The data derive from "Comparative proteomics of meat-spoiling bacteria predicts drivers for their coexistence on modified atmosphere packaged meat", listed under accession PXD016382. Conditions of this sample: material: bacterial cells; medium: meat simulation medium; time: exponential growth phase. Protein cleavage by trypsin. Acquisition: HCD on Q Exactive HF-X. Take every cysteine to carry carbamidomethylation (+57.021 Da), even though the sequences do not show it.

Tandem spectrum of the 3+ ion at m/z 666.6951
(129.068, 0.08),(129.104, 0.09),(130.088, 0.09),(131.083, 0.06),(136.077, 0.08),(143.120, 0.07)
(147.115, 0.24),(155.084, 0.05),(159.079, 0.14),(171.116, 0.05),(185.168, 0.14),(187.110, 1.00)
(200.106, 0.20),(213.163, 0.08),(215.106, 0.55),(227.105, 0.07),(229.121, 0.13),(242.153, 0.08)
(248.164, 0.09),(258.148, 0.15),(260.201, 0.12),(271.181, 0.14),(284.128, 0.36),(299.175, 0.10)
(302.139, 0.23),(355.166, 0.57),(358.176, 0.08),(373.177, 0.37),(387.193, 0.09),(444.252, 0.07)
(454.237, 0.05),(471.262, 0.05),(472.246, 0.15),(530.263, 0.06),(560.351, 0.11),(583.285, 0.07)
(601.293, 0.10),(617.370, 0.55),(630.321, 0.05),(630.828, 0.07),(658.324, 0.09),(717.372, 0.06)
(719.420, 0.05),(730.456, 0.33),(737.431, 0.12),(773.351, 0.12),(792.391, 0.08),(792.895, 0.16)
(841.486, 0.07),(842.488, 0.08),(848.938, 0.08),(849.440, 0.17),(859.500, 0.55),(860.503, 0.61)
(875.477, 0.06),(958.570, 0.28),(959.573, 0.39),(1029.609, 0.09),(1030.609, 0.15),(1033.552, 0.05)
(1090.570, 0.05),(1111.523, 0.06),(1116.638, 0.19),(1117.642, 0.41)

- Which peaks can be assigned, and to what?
  y1 = 147.115 | y2 = 260.201 | y5 = 560.351 | y6 = 617.370 | y7 = 730.456 | y8 = 859.500 | y9 = 958.570 | y10 = 1029.609 | y11 = 1116.638 | y1-18 = 129.104 | y1-17 = 130.088 | y8-18 = 841.486 | internal-VSA = 258.148 | internal-DVS-18 = 284.128 | internal-DVS = 302.139 | internal-GSNV = 358.176 | internal-DVSA = 373.177 | internal-SAVE = 387.193

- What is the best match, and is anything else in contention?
  FGGMFKDVSAVELGSNVIK [almost certain, 99%]

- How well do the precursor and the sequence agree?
  Compared with the calculated m/z (666.6837), the error amounts to +17.1 ppm.

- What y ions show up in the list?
  y1, y2, y5, y6, y7, y8, y9, y10 and y11.

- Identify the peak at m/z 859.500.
  m/z 859.500 is identified as y8, representing the last 8 residues (ELGSNVIK), charge 1+.